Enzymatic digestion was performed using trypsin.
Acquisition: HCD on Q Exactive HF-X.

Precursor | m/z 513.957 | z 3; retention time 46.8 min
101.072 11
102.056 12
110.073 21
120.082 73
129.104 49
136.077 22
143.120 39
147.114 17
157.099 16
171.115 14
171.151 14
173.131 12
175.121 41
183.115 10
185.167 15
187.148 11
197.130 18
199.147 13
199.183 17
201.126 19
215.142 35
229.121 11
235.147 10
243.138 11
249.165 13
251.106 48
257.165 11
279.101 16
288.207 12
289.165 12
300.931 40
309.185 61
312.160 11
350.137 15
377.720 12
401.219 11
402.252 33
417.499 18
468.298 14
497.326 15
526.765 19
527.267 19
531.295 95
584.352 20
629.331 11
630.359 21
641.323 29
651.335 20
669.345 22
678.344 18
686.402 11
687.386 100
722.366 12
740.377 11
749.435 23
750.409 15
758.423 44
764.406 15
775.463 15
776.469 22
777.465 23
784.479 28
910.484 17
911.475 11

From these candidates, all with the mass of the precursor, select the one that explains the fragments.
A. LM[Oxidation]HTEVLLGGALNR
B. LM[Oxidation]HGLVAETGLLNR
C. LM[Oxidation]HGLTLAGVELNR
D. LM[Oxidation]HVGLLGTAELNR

Candidate C, LM[Oxidation]HGLTLAGVELNR. Match counts for b and y ions: 3 for A, 3 for B, 9 for C and 4 for D.

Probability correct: 99%
Fragment ions:
| m/z | ion |
|---|---|
| 102.056 | imm(E) |
| 110.073 | imm(H) |
| 175.121 | y1 |
| 197.130 | b2-CH4SO |
| 289.165 | y2 |
| 402.252 | y3 |
| 531.295 | y4 |
| 630.359 | y5 |
| 651.335 | b6-H2O |
| 669.345 | b6 |
| 687.386 | y6 |
| 758.423 | y7 |
| 910.484 | b9 |